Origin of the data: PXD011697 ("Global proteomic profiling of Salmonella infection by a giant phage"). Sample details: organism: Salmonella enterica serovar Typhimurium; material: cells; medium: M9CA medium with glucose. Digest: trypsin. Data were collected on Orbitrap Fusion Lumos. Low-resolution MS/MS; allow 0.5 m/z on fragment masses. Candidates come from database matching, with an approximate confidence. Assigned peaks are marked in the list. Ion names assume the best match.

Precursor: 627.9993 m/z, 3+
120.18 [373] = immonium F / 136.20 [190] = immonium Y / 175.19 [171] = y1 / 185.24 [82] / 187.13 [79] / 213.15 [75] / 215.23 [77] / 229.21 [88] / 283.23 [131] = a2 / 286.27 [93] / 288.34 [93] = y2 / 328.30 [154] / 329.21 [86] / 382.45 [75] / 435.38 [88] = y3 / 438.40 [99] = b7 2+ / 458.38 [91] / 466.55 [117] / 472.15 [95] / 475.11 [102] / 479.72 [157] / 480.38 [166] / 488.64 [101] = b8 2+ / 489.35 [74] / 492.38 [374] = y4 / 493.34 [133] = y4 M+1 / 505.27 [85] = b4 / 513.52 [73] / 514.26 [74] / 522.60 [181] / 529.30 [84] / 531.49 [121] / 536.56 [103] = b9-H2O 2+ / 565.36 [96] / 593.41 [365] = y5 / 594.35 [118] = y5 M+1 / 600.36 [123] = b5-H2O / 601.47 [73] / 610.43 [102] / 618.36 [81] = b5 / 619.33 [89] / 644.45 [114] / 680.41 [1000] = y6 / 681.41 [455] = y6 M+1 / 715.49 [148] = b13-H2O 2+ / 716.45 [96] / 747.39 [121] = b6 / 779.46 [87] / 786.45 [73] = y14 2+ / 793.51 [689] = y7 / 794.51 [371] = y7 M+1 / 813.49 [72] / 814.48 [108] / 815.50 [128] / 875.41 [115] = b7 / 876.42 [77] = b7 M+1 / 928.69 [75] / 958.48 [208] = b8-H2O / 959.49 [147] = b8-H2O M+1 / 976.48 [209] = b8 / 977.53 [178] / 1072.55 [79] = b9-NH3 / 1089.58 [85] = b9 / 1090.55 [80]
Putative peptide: FYGHLEQTLLSTGFIR
Est. probability: 0.99
Alternative assignments: none found
Chemical formula: C88H132N22O24
Theoretical neutral mass: 1880.9785 Da
Precursor error: -1.3 ppm
Bond coverage: 13 of 15
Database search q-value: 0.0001
Measured neutral mass: 1880.976 Da